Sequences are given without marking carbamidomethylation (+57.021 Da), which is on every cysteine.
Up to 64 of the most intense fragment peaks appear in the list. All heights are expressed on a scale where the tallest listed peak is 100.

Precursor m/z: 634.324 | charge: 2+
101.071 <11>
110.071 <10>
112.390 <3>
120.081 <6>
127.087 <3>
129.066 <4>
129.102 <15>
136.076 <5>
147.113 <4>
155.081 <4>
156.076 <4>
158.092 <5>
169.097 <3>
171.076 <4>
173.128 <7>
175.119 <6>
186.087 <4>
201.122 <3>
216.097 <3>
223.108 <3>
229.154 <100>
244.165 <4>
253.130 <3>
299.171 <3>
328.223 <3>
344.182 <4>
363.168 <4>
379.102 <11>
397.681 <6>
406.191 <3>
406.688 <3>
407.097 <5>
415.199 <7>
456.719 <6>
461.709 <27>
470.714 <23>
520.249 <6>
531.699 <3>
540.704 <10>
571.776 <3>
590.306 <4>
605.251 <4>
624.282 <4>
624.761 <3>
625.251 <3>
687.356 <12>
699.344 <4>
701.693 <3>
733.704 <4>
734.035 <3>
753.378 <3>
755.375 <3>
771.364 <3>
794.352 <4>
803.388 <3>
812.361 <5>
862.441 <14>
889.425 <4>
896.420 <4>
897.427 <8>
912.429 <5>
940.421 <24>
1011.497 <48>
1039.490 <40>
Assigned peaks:
m/z 229.154: y2 +PL
m/z 328.223: y3 +V
m/z 624.282: b5
m/z 363.168: b6++ +T
m/z 812.361: b7 +S
m/z 406.688: b7++
m/z 940.421: b8 +Q
m/z 470.714: b8++
m/z 1039.490: b9 +V
m/z 520.249: b9++
m/z 794.352: b7-H2O
m/z 397.681: b7-H2O++
m/z 461.709: b8-H2O++
m/z 912.429: a8
m/z 1011.497: a9
m/z 216.097: int. NT
m/z 101.071: Imm-Q
m/z 110.071: Imm-H
Rank 1: SRHENTSQVPL
Confidence in the match: 0.98
Formula: C52H86N18O19
Theoretical neutral mass: 1266.6317 Da
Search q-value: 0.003
Protein's organism: Homo sapiens
Neutral mass: 1266.633 Da
Peptide ends: one end was not made by the enzyme
Residues the ladder does not order: S1-N5, P10-L11

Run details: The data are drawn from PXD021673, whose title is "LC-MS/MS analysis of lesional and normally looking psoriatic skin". Organism(s): Homo sapiens. Experimental condition: material: healthy skin; clinical group: healthy volunteer. Protease for the digest: trypsin. The instrument in this experiment was Q Exactive; ions were fragmented by HCD.